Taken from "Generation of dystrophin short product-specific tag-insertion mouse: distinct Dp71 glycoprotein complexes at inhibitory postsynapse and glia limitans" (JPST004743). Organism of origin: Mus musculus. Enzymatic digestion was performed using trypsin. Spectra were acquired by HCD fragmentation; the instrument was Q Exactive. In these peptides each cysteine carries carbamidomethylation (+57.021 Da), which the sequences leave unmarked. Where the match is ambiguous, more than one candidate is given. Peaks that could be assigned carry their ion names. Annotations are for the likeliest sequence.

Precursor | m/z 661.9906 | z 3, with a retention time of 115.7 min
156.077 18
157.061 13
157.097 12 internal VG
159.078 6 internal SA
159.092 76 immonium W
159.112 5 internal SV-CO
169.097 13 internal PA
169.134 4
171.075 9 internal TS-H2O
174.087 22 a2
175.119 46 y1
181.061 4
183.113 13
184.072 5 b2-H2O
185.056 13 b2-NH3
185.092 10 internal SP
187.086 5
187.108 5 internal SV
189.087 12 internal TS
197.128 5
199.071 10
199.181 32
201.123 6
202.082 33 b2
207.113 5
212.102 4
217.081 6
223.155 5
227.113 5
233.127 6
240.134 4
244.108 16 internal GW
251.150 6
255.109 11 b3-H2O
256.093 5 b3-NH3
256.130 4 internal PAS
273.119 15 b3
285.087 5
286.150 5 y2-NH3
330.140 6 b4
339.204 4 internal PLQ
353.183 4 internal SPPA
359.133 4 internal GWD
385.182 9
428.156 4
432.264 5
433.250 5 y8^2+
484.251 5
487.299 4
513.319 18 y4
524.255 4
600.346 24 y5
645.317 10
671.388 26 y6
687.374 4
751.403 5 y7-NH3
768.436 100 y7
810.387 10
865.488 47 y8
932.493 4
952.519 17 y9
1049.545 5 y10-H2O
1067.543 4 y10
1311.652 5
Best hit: NSAGGTSVGWDSPPASPLQR, probability 0.99
Modifications: none; Formula: C84H130N26O30; Cleavages seen: 11 of 19; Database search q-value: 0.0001; Organism: Mus musculus; Order taken from the database: N1-S2, G5-W10, P17-Q19